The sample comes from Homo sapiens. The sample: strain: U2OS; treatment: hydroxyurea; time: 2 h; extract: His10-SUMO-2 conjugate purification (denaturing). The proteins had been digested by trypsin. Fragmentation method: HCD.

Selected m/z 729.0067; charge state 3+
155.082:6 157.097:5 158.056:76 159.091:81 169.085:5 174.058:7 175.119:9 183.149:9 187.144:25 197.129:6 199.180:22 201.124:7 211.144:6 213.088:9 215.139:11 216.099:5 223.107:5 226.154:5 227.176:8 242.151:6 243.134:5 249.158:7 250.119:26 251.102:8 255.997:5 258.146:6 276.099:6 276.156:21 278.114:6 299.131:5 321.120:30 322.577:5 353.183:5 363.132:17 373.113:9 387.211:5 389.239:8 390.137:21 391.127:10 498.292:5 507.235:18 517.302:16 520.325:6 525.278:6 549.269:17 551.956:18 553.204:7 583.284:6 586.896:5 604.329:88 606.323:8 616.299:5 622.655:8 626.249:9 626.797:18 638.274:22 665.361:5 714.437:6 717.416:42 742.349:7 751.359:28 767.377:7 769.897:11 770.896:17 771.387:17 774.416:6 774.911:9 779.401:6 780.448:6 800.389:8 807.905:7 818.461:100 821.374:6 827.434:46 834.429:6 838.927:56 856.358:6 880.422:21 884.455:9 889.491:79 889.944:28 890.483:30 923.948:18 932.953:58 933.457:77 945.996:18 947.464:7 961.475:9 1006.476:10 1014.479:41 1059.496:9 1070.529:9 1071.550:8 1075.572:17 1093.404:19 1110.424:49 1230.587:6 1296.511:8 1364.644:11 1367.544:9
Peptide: (carb)-NYSYLHC(cam)EWATISQLEK
Confidence: secure
Modifications: carbamylation on the N-terminus and carbamidomethylation on C7
Elemental formula: C97H141N25O31S
Monoisotopic mass: 2183.9946 Da
Mass error: +1.7 ppm
Intensity explained: 60%
Cleavages seen: 13 of 16
Taxon: Homo sapiens
Measured neutral mass: 2183.998 Da
Order not shown by the fragments: S3-Y4, C7-E8, E16-K17
Fragment ions: {"b1": 158.056, "imm(W)": 159.091, "internal TI-CO": 187.144, "internal TI-H2O": 197.129, "internal IS": 201.124, "internal TI": 215.139, "internal SQ": 216.099, "internal YS-CO": 223.107, "internal QL": 242.151, "internal LE": 243.134, "internal YS": 251.102, "y2-H2O": 258.146, "y2": 276.156, "b2": 321.120, "y3": 389.239, "b3-H2O": 390.137, "b3-NH3": 391.127, "y4": 517.302, "b4-H2O": 553.204, "y5": 604.329, "y6": 717.416, "y12-H2O++": 742.349, "y12++": 751.359, "y13++": 807.905, "y7": 818.461, "y14-H2O++": 880.422, "y8": 889.491, "y15-H2O++": 923.948, "y15++": 932.953, "y15++ M+1": 933.457, "y16++": 1014.479, "y9": 1075.572, "b8-NH3": 1093.404, "b8": 1110.424, "b9": 1296.511, "y11": 1364.644, "b10": 1367.544}